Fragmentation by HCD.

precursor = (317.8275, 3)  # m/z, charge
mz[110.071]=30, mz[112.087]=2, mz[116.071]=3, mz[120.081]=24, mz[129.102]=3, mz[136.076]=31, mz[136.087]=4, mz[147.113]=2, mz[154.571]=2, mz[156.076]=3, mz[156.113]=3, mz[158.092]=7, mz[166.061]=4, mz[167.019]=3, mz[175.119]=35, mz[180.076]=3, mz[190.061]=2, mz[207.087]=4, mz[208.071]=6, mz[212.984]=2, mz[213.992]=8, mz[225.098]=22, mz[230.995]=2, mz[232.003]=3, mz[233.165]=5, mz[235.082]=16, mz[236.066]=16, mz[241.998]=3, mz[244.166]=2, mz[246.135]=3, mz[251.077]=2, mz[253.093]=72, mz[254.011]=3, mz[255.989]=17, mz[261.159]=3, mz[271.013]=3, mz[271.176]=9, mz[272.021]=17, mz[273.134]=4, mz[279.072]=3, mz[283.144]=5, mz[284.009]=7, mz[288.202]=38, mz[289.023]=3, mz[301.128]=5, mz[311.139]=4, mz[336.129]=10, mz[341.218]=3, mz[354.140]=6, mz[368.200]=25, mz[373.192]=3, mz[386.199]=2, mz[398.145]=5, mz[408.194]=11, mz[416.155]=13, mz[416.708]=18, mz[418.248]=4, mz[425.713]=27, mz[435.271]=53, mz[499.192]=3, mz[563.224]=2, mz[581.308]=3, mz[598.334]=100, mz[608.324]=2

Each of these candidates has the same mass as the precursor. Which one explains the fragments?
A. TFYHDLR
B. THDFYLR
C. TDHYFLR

Choose C, TDHYFLR.

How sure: very strong
Annotated peaks:
imm H: 110.071
imm R-NH3: 112.087
imm F: 120.081
imm Y: 136.076
y1-NH3+: 158.092
y1+: 175.119
int(DH-CO): 225.098
int(FL-CO): 233.165
int(DH): 253.093
int(FL): 261.159
y2-NH3+: 271.176
int(HY-CO): 273.134
int(YF-CO): 283.144
y2+: 288.202
int(HY): 301.128
int(YF): 311.139
b3-H2O+: 336.129
b3+: 354.140
y5++: 368.200
int(DHY): 416.155
y6-H2O++: 416.708
y3-NH3+: 418.248
y6++: 425.713
y3+: 435.271
b4-H2O+: 499.192
int(DHYF): 563.224
y4-NH3+: 581.308
y4+: 598.334